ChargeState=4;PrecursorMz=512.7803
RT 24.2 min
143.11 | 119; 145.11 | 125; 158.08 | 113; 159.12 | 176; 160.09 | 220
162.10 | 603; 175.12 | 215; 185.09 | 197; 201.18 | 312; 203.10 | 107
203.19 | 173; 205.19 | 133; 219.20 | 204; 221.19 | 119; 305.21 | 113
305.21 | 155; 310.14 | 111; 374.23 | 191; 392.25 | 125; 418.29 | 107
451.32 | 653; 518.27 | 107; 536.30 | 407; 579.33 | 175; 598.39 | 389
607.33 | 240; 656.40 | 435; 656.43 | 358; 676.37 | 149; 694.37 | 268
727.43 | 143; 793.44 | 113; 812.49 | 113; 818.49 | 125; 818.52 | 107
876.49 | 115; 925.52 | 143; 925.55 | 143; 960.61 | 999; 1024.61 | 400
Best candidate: (+304.21)-SSGASVTTQPTEFK(+304.21) [confident, 99%]
Modified residues: an iTRAQ 8-plex tag on the N-terminus and an iTRAQ 8-plex tag on K14
Precursor error: -6.1 ppm
Intensity explained: 24%
Backbone bonds with an ion: 7 of 13
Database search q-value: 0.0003
Protein match: RRM domain-containing protein (POLDIP3, A0ABI7YP45)
Taxon: Felis catus
Observed mass: 2047.092 Da
Residues the ladder does not order: S2-G3, A4-S5, T7-T11
Ions assigned: 451.32 is y1+, 536.30 is b3+, 598.39 is y2+, 694.37 is b5+, 305.21 is intact tag, 727.43 is y3+, 392.25 is b1+, 793.44 is b6+

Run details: The sample originates from Felis catus. Experimental condition: time: 7 days post-infection. For digestion, trypsin was used. Mass spectrometer: TripleTOF 5600.